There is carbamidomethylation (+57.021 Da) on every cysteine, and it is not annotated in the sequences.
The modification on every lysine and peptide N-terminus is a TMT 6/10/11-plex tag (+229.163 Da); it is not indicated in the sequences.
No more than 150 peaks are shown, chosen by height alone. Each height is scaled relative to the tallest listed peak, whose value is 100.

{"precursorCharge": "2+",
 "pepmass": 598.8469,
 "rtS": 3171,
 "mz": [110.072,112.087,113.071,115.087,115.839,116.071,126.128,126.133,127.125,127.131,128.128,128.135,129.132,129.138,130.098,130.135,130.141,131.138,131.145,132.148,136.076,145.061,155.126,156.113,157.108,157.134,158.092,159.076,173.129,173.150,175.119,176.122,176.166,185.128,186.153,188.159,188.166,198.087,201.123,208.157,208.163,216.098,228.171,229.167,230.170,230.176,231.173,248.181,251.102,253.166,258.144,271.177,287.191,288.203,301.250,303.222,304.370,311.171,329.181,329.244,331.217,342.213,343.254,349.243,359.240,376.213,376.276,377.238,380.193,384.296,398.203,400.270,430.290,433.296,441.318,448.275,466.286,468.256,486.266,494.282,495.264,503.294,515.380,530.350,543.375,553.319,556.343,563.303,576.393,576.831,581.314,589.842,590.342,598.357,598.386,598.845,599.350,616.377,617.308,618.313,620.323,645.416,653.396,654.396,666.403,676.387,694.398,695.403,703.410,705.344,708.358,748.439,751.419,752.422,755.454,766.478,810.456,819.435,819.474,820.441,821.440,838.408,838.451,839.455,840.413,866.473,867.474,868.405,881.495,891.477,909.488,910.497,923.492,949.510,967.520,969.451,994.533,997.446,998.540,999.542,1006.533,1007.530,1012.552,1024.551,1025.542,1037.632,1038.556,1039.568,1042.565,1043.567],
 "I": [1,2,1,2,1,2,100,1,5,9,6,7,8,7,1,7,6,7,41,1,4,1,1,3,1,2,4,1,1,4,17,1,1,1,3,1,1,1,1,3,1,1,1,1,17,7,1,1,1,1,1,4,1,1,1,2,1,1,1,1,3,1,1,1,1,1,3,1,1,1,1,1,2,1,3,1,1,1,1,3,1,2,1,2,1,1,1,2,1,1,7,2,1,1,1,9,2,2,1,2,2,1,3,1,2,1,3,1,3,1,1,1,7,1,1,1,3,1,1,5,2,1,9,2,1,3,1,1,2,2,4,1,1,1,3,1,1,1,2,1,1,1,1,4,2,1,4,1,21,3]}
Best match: TYSLGSALR 0.99
Modifications: only the fixed ones | Chemical formula: C50[13C]4H90N13[15N]O16 | Calculated monoisotopic mass: 1195.6764 Da | Error: +2.4 ppm | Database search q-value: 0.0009 | Species: Homo sapiens | Order not shown by the fragments: none
Fragment assignments: Imm-R-NH3 (112.09); reporter ion (126.13); reporter ion (126.13); reporter ion (127.13); reporter ion (127.13); reporter ion (128.13); reporter ion (128.14); reporter ion (129.13); reporter ion (129.14); reporter ion (130.14); reporter ion (130.14); reporter ion (131.14); reporter ion (131.15); reporter ion iso1 (132.15); Imm-Y (136.08); y1-H2O (157.11); y1-NH3 (158.09); y1 (175.12); y1 iso1 (176.12); int(GSA-H2O) (198.09); int(GSA) (216.10); intact tag (230.17); intact tag iso1 (231.17); int(SLG) (258.14); y2-NH3 (271.18); y2 (288.20); a1 (303.22); int(LGSA) (329.18); b1 (331.22); y3-NH3 (342.21); y3 (359.24); a2 (466.29); y5-NH3 (486.27); b2 (494.28); y5 (503.29); a3 (553.32); b3-H2O (563.30); b3 (581.31); p-H2O²⁺ (589.84); p-H2O²⁺ iso1 (590.34); p²⁺ (598.85); p²⁺ iso1 (599.35); y6 (616.38); a4 (666.40); b4-H2O (676.39); b4 (694.40); b4 iso1 (695.40); y7 (703.41); b5 (751.42); b5 iso1 (752.42); a6 (810.46); b6-H2O (820.44); b6-H2O iso1 (821.44); b6 (838.45); b6 iso1 (839.46); y8 (866.47); y8 iso1 (867.47); a7 (881.50); b7-H2O (891.48); b7 (909.49); b7 iso1 (910.50)

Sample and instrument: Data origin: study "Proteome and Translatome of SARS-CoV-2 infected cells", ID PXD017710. Sampled organism(s): Homo sapiens. Sample conditions: run type: fraction series; material: cells; fraction: 5. The proteins were cleaved with trypsin. MS2 spectra: HCD, acquired on Q Exactive HF.